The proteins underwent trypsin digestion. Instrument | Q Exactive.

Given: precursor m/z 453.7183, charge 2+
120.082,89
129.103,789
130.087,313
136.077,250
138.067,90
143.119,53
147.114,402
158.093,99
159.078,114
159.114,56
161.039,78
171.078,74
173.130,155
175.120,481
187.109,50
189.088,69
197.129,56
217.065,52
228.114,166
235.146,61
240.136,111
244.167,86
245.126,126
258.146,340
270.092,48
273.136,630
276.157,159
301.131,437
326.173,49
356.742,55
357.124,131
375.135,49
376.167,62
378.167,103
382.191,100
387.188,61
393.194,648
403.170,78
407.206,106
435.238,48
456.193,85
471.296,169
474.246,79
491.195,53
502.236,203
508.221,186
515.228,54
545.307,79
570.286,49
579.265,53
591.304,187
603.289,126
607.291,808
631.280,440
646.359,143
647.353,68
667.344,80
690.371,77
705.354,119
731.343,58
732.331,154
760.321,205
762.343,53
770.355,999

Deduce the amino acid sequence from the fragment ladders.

Precursor neutral mass is 905.422 Da (m/z 453.7183, charge state 2+).

y ladder, read from the C-terminal end, beginning with water plus a proton (19.018):
y1 147.114: +128.096 = K
y2 276.157: +129.043 = E
y ion 591.304: +315.147 = a gap that this step does not resolve
y ion 690.371: +99.067 = V
From the end of the y ladder to the whole peptide (MH+): 216.06 = possibly D + T, or E + S

b ladder (N-terminus first), start = proton (1.007):
b2 217.065: +216.058 = possibly D + T, or E + S
b4 403.170: +186.105 = possibly S + V
b5 502.236: +99.066 = V
b6 631.280: +129.044 = E
b7 760.321: +129.041 = E
End of the b ladder to MH+ - H2O: 128.10 = K

The complement of y 591.304 lies 87.04 from b 403.170: S

So far the sequence reads <216.058>VSVEEK, with masses in place of the unread parts.

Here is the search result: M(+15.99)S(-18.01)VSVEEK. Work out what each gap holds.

M(+15.99)S(-18.01) accounts for the 216.058 gap (calc. 216.057).
Calculated mass 905.416 Da; observed 905.422 Da.

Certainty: 90%
Annotated peaks: 147.114 = y1 | 276.157 = y2 | 591.304 = y5 | 690.371 = y6 | 217.065 = b2 | 403.170 = b4 | 502.236 = b5 | 631.280 = b6 | 760.321 = b7 | 129.103 = y1-H2O | 130.087 = y1-NH3 | 258.146 = y2-H2O | 387.188 = y3-H2O | 732.331 = a7